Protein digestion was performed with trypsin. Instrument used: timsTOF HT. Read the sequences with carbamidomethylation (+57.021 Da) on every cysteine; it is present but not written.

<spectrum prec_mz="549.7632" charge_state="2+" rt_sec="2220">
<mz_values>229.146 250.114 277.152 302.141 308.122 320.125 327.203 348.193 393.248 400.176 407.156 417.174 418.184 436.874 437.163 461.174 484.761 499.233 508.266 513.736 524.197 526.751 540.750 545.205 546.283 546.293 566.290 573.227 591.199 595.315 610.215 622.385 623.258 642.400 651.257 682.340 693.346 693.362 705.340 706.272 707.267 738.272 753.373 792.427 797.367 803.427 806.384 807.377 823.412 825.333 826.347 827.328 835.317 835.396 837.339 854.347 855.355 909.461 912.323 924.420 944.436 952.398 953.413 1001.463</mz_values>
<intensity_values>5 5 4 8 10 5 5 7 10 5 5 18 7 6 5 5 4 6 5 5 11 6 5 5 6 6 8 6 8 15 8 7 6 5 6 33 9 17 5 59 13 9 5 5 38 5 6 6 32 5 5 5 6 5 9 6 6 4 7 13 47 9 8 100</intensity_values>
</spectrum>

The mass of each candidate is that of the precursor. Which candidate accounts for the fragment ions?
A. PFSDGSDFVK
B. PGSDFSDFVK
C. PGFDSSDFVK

Candidate C: PGFDSSDFVK. Count of matched b and y ions: 5 for A, 6 for B and 9 for C.

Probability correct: 0.99
Fragment matches:
- y3, 393.248
- y5, 595.315
- y6, 682.340
- y7, 797.367
- y8, 944.436
- y9, 1001.463
- b4, 417.174
- b7, 706.272
- b9, 952.398
- b6-H2O, 573.227
- b8-H2O, 835.317
- parent-H2O^2, 540.750
- internal-GFD, 320.125
- internal-GFDS, 407.156